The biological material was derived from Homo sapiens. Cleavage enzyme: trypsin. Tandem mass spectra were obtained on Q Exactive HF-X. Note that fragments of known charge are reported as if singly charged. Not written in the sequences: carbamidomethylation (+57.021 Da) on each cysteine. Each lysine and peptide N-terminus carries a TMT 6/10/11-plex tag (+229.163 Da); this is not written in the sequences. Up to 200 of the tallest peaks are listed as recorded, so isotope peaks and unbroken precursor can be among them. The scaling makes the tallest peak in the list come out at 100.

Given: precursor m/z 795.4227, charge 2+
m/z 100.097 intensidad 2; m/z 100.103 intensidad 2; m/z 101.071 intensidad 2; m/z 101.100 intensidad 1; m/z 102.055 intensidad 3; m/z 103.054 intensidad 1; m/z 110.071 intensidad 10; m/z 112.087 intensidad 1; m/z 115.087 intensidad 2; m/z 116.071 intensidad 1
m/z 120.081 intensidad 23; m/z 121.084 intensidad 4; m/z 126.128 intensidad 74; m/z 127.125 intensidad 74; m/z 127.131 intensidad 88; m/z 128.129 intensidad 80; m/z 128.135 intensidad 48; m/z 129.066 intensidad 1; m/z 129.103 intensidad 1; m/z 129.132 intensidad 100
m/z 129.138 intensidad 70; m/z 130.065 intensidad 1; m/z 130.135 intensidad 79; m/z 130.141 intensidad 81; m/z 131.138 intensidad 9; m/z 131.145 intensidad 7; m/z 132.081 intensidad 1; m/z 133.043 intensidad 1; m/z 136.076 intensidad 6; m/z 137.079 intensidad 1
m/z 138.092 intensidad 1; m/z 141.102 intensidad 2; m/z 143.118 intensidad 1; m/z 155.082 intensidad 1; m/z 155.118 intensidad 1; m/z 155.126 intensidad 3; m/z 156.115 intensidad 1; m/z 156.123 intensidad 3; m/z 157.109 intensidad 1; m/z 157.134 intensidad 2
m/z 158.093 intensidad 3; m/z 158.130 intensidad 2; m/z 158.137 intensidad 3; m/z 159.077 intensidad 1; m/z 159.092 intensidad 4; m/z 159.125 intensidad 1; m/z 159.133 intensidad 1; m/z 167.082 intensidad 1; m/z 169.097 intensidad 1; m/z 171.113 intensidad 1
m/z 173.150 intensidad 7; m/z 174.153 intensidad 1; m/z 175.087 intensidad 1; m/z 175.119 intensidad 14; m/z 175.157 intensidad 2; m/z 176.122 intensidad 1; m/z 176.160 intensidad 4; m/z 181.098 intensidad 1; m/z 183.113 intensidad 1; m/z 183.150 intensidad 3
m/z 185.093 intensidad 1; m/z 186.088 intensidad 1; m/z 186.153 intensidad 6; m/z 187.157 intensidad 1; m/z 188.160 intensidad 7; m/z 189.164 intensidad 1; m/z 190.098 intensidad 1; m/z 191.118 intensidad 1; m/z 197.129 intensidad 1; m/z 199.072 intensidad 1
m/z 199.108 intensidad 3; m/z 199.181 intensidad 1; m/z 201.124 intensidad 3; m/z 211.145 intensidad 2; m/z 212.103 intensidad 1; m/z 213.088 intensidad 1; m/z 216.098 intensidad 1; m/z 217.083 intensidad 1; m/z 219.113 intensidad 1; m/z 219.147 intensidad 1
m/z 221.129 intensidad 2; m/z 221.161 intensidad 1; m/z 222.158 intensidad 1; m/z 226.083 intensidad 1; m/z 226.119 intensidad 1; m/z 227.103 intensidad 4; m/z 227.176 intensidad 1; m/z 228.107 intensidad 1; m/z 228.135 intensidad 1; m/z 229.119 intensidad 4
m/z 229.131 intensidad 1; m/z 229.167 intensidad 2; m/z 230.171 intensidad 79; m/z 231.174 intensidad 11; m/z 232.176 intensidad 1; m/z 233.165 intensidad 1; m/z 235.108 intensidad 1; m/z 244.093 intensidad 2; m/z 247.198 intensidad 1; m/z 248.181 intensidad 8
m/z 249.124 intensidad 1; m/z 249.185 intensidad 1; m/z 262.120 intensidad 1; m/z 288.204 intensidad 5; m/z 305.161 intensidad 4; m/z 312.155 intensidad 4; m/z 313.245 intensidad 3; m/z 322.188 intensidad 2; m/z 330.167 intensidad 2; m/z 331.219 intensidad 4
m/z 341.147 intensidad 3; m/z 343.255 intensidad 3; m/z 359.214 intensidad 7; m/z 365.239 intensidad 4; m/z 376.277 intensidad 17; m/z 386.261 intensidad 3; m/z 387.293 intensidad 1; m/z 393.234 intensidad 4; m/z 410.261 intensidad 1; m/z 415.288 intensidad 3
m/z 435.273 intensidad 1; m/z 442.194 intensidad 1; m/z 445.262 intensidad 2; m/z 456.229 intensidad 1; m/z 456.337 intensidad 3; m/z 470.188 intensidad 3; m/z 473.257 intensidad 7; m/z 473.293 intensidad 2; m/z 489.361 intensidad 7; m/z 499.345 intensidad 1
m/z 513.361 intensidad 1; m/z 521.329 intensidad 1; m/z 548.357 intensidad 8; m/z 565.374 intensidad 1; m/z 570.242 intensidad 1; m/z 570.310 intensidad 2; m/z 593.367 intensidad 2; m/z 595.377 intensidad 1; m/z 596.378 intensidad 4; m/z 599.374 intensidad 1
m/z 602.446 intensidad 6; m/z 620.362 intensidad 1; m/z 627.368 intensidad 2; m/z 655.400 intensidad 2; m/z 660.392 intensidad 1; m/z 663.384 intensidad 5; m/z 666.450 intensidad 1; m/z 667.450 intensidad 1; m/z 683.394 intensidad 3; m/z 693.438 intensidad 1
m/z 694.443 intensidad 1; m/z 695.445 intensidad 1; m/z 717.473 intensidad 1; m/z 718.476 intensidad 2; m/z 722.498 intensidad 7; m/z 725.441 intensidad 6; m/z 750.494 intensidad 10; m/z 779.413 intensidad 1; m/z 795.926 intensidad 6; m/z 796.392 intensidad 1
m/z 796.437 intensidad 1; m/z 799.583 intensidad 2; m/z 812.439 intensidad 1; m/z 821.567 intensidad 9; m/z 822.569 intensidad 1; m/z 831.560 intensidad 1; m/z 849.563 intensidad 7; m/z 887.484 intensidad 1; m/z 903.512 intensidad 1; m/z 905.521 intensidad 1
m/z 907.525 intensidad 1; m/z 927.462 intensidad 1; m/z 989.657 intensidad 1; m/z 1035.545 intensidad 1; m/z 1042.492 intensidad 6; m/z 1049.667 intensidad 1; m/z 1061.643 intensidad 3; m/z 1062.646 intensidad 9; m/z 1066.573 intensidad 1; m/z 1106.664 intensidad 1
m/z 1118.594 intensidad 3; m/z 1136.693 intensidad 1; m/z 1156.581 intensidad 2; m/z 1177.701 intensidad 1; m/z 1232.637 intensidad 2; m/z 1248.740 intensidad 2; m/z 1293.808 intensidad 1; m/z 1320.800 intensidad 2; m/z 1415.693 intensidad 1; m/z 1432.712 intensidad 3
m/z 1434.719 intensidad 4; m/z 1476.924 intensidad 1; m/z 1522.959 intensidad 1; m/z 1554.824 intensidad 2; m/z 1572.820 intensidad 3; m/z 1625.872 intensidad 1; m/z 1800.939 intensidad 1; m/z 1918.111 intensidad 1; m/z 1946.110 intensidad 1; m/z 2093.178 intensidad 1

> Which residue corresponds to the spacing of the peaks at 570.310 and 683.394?
The observed gap, 113.084, agrees with the residue mass of leucine or isoleucine (L/I), 113.084.

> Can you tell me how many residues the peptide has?
Peptide length = 11 residues.

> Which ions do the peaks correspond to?
175.119 y1 | 322.188 y2 | 435.273 y3 | 548.357 y4 | 663.384 y5 | 359.214 b1 | 473.257 b2 | 570.310 b3 | 683.394 b4 | 812.439 b5 | 927.462 b6 | 1042.492 b7 | 157.109 y1-H2O | 158.093 y1-NH3 | 305.161 y2-NH3 | 456.229 b2-NH3 | 331.219 a1 | 445.262 a2 | 655.400 a4 | 570.242 int. PIEDD | 102.055 immonium E | 112.087 immonium R-NH3 | 120.081 immonium F | 230.171 cleaved tag | 126.128 tag reporter | 127.125 tag reporter | 127.131 tag reporter | 128.129 tag reporter | 128.135 tag reporter | 129.132 tag reporter | 129.138 tag reporter | 130.135 tag reporter | 130.141 tag reporter | 131.138 tag reporter | 131.145 tag reporter | 121.084 immonium F iso1 | 176.122 y1 iso1 | 231.174 cleaved tag iso1 | 232.176 cleaved tag iso2

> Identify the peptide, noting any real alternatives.
ENPIEDDLIFR
P(correct): 0.99

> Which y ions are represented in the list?
y1, y2, y3, y4 and y5.

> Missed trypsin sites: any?
Zero.

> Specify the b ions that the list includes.
b1, b2, b3, b4, b5, b6 and b7.